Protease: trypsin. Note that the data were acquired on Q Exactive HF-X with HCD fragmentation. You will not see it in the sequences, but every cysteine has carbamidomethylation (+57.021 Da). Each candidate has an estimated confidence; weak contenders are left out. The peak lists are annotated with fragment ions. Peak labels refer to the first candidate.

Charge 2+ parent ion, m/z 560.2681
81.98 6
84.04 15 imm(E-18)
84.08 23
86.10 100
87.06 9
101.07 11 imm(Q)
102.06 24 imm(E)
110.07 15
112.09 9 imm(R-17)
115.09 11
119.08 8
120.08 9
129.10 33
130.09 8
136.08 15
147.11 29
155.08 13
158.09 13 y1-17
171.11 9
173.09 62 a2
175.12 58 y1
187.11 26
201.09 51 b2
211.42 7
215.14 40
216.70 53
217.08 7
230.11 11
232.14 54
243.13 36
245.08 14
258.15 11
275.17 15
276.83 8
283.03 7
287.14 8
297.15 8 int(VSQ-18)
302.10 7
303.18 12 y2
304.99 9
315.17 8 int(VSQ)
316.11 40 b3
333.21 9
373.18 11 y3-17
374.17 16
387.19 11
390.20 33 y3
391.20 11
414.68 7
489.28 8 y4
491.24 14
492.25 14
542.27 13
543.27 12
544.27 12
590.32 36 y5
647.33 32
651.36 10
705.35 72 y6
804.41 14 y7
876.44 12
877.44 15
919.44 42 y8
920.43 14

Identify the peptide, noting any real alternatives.
1. AEDVDTVSQR | 99%

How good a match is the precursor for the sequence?
The deviation from the calculated m/z of 560.2675 is +1.1 ppm.

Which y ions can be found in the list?
y1, y2, y3, y4, y5, y6, y7 and y8.

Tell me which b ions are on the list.
b2 and b3.

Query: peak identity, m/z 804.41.
m/z 804.41, ion y7, the last 7 residues (VDTVSQR), charge 1+.